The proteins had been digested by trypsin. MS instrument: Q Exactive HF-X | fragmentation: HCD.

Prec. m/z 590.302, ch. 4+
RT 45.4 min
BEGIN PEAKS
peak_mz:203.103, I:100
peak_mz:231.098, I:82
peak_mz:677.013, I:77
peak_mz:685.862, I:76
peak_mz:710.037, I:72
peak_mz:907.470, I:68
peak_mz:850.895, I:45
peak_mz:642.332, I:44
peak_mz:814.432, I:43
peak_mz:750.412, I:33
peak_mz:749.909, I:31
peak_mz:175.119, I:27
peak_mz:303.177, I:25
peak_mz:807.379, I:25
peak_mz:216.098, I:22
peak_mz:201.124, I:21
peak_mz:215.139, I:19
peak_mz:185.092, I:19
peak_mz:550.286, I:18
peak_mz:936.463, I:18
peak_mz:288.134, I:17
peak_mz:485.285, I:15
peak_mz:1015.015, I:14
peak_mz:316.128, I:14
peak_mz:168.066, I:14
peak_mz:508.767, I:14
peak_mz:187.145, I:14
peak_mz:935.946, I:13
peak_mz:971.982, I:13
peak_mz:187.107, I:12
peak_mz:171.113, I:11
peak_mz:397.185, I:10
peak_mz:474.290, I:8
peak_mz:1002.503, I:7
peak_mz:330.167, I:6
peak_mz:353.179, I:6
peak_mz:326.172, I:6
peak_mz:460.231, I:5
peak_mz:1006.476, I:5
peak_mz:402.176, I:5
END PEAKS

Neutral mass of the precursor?
Computed: 2357.179 Da. Method: (m/z − 1.00728) × 4.

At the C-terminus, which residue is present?
Arginine [R].

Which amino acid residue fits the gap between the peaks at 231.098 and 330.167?
The separation is 99.069, consistent with valine (V) at residue mass 99.068.

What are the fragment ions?
y1	175.119
y2	303.177
y7++	508.767
y10++	685.862
y11++	749.909
y12++	814.432
y13++	907.470
y15++	1015.015
y15+++	677.013
y16+++	710.037
b2	231.098
b3	330.167
a2	203.103
VS internal	187.107
SQ internal	216.098
WE-CO internal	288.134
WE internal	316.128
SQW internal	402.176
y11++ 13C	750.412

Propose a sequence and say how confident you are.
TEVSQWEKPKEWLEREQR (confidence 99%)

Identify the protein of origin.
WW domain-containing adapter protein with coiled-coil (Wac, Q924H7), residues 152 to 169.

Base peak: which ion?
The ion at m/z 203.103 is a2, corresponding to the first 2 residues (TE), charge 1+, minus CO.